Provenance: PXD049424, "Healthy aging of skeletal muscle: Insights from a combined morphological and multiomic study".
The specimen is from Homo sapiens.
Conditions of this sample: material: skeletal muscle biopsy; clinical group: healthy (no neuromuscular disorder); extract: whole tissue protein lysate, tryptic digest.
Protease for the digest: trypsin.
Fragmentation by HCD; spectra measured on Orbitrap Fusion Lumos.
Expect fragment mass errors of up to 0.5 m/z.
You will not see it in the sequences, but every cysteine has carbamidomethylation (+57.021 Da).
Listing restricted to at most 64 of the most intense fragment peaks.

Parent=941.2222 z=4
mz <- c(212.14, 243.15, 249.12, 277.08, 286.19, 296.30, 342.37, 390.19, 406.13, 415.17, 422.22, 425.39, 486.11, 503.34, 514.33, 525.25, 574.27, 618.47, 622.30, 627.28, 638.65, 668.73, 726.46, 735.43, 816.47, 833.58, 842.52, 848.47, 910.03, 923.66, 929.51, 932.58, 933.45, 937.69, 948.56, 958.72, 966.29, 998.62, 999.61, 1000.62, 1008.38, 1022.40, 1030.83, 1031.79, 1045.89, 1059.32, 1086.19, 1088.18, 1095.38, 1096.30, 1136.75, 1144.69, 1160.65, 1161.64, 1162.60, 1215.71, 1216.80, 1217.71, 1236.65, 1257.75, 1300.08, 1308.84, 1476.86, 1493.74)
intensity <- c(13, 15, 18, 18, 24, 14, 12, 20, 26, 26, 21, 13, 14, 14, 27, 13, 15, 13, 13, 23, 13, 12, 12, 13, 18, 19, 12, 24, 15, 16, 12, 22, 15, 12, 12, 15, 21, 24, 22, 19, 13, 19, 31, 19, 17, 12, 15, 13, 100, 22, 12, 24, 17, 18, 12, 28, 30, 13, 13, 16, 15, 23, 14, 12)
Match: not identified
Measured neutral mass: 3760.860 Da